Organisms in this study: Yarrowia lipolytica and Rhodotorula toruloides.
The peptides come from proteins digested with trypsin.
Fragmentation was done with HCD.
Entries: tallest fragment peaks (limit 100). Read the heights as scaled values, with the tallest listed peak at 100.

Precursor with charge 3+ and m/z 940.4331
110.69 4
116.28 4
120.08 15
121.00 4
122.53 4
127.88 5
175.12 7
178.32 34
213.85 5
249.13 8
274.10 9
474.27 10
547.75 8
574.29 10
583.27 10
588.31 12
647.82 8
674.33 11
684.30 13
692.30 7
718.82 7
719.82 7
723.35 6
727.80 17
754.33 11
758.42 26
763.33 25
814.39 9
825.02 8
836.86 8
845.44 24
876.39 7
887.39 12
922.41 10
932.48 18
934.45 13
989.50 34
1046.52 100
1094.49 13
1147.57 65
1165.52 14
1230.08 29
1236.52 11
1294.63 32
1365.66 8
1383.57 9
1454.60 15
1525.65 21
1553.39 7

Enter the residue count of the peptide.
The peptide is 29 residues long.

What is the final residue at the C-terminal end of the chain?
R, arginine.

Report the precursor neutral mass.
Neutral mass = 3 × (m/z − 1.00728) = 2818.277 Da.

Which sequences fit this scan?
  SDASPPAAHAESDFAAFTGGSSGLNGLER - 99%

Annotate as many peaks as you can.
1046.52,y11+
1147.57,y12+
989.50,y10+
1294.63,y13+
1230.08,y25++
758.42,y7+
763.33,b16++
845.44,y8+
1525.65,b16+
932.48,y9+
727.80,b15++
120.08,immonium F
1454.60,b15+
588.31,y5+
887.39,b18++
674.33,y14-H2O++
1236.52,b13+
754.33,b16-H2O++
574.29,y12++
474.27,y4+
274.10,b3+
1383.57,b14+
836.86,b17++
1365.66,y14+
647.82,y13++
175.12,y1+
692.30,b14++
718.82,b15-H2O++

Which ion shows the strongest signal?
Identity of m/z 1046.52: y11+ - the last 11 residues (GGSSGLNGLER), charge 1+.